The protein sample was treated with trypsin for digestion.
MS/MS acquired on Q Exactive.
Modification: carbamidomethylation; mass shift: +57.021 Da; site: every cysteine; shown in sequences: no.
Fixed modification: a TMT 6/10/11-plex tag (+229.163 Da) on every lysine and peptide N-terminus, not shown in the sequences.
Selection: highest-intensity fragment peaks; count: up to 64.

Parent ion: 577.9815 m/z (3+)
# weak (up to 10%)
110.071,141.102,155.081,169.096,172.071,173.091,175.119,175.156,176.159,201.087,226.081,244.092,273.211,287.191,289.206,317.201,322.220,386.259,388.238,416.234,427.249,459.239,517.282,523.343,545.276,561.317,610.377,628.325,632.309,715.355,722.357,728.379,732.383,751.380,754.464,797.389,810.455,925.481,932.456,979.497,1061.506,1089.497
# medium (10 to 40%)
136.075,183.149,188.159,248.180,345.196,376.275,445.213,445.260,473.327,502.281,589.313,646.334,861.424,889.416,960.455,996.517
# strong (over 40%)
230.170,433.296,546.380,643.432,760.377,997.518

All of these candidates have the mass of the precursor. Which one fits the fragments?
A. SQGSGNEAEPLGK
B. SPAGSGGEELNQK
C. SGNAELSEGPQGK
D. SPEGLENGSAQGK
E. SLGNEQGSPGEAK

Option A, SQGSGNEAEPLGK.

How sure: secure
Ions assigned: y(2) (433.296), intact tag (230.170), y(4) (643.432), b(6) (760.377), y(3) (546.380), y(1) (376.275), b(7) (889.416), b(5) (646.334), b(4) (589.313), b(2) (445.260), b(3) (502.281), a(7) (861.424), b(8) (960.455), a(6) (732.383), b(1) (317.201), a(4) (561.317), b(9) (1089.497), a(8) (932.456), y(4)^2 (322.220), int(EA) (201.087), a(9) (1061.506), b(5)-18 (628.325), y(5)-18 (754.464), int(NE-18) (226.081), int(GN) (172.071), int(EA-28) (173.091), b(2)-18 (427.249), int(NE) (244.092), a(1) (289.206)